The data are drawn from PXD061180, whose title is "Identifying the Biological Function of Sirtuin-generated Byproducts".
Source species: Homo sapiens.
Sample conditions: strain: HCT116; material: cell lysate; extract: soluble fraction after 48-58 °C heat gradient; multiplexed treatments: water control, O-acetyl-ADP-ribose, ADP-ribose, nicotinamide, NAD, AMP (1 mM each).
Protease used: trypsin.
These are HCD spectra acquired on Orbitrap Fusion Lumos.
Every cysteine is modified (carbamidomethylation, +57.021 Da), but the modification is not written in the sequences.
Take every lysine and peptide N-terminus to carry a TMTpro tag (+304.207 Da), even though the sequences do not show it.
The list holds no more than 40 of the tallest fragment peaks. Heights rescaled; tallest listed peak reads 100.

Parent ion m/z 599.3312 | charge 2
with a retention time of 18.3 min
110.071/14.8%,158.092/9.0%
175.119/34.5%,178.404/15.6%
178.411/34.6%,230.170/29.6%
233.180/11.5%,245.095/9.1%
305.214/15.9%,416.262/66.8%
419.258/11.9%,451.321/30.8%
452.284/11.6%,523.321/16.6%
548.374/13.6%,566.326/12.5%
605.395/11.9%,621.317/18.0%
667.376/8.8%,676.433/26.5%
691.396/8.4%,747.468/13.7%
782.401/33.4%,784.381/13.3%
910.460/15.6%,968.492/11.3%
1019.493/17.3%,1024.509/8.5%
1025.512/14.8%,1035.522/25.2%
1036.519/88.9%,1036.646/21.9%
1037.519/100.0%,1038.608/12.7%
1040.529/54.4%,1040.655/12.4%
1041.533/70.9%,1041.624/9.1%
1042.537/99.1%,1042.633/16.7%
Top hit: NFTDQLR, very strong, 99%
Modifications: only the fixed ones | Theoretical neutral mass: 1196.6474 Da | Mass error: +0.4 ppm | Share of listed intensity explained: 20% | Cleavages seen: 6 of 6 | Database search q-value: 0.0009 | Organism: Homo sapiens | Measured neutral mass: 1196.648 Da | Stretches of unproven order: none
Peak annotations:
110.071/14.8% <?>,158.092/9.0% <y1-NH3+>
175.119/34.5% <y1+>,178.404/15.6% <?>
178.411/34.6% <?>,230.170/29.6% <?>
233.180/11.5% <?>,245.095/9.1% <?>
305.214/15.9% <cleaved tag>,416.262/66.8% <y3+>
419.258/11.9% <b1+>,451.321/30.8% <?>
452.284/11.6% <?>,523.321/16.6% <?>
548.374/13.6% <?>,566.326/12.5% <b2+>
605.395/11.9% <?>,621.317/18.0% <?>
667.376/8.8% <b3+>,676.433/26.5% <?>
691.396/8.4% <?>,747.468/13.7% <?>
782.401/33.4% <b4+>,784.381/13.3% <?>
910.460/15.6% <b5+>,968.492/11.3% <?>
1019.493/17.3% <?>,1024.509/8.5% <?>
1025.512/14.8% <?>,1035.522/25.2% <?>
1036.519/88.9% <?>,1036.646/21.9% <?>
1037.519/100.0% <?>,1038.608/12.7% <?>
1040.529/54.4% <?>,1040.655/12.4% <?>
1041.533/70.9% <?>,1041.624/9.1% <?>
1042.537/99.1% <?>,1042.633/16.7% <?>